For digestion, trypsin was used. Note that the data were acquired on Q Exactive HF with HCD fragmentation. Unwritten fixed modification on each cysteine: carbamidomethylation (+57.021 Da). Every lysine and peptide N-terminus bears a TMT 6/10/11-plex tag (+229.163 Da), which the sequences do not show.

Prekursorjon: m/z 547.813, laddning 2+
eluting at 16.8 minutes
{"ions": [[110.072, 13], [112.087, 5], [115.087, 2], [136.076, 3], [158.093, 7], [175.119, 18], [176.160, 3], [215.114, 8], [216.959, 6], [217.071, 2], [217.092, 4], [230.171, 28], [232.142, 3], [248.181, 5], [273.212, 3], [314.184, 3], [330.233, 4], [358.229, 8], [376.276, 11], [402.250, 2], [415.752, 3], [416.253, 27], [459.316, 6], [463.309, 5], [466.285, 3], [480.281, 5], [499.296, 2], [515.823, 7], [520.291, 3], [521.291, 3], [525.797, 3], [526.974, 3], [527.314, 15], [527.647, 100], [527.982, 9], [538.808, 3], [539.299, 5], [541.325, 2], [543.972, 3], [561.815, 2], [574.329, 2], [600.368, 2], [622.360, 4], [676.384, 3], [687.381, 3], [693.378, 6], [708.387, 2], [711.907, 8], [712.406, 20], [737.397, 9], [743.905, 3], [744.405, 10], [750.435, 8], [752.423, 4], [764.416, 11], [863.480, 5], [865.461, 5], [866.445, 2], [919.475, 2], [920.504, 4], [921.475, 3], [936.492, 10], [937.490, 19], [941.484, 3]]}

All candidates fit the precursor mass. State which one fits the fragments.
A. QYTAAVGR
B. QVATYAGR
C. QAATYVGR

The answer is A, QYTAAVGR.

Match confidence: confident
Annotation: 175.119 is y1 +R | 232.142 is y2 +G | 402.250 is y4 +AV | 574.329 is y6 +TA | 737.397 is y7 +Y | 358.229 is b1 +Q | 521.291 is b2 +Y | 693.378 is b4 +TA | 764.416 is b5 +A | 863.480 is b6 +V | 920.504 is b7 +G | 158.093 is y1-NH3 | 215.114 is y2-NH3 | 314.184 is y3-NH3 | 330.233 is a1 | 538.808 is parent-H2O 2+ | 539.299 is parent-NH3 2+ | 112.087 is Imm-R-NH3 | 136.076 is Imm-Y | 230.171 is whole tag